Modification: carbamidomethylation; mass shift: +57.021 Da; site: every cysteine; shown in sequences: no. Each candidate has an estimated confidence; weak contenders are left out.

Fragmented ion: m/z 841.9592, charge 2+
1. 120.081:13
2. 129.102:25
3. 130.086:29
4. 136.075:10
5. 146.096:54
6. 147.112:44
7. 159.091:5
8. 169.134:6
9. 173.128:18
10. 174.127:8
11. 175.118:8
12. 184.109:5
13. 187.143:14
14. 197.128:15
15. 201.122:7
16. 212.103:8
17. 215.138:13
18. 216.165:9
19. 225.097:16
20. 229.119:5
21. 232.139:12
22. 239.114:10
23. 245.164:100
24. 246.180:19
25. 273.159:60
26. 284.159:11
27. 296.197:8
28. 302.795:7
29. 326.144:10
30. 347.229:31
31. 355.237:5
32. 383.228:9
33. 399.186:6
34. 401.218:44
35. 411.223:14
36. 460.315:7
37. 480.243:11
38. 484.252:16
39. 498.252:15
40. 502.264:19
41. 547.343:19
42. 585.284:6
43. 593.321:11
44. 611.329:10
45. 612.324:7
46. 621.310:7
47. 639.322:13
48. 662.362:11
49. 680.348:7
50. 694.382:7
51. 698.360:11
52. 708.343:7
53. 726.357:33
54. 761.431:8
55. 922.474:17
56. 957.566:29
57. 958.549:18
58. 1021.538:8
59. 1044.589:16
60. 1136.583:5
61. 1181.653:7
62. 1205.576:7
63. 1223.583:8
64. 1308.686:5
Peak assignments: 245.16 = a2 | 273.16 = b2 | 401.22 = b3 | 147.11 = y1 | 726.36 = b6 | 347.23 = y3 | 130.09 = y1-NH3 | 957.57 = y9 | 129.10 = y1-H2O | 246.18 = y2 | 502.26 = b4 | 547.34 = y5 | 173.13 = internal SI-CO | 922.47 = b8 | 225.10 = internal HS | 1044.59 = y10 | 484.25 = b4-H2O | 498.25 = internal PVVDS | 197.13 = internal PV | 187.14 = internal IT-CO | 411.22 = internal PVVD | 639.32 = b5 | 120.08 = imm. F | 215.14 = internal IT | 662.36 = y6 | 698.36 = a6 | 284.16 = internal SPV | 239.11 = internal TH | 326.14 = internal THS | 611.33 = a5 | 383.23 = internal SPVV | 296.20 = internal PVV | 1021.54 = b9 | 761.43 = y7 | 1223.58 = b11 | 201.12 = internal SI | 460.32 = y4 | 1205.58 = b11-H2O | 708.34 = b6-H2O | 1181.65 = y11 | 621.31 = b5-H2O | 169.13 = internal PV-CO | 1136.58 = b10
Best match: [Delta:H(2)C(2)]-VFQTHSPVVDSITVK, 0.90
Mods: an acetaldehyde adduct on the N-terminus
Calculated mass: 1681.9039 Da
Explained intensity: 79%
Protein's organism: Proteus mirabilis
Precursor neutral mass: 1681.904 Da
Order taken from the database: V1-F2, P7-V8

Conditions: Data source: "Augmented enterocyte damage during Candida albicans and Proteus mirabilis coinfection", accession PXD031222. Organisms in this study: Candida albicans and Proteus mirabilis HI4320. Conditions of this sample: strain: HI4320; medium: KBM cell culture medium; treatment: none (unconditioned medium); time: 5 h. The protease here was trypsin. Recorded on Q Exactive HF.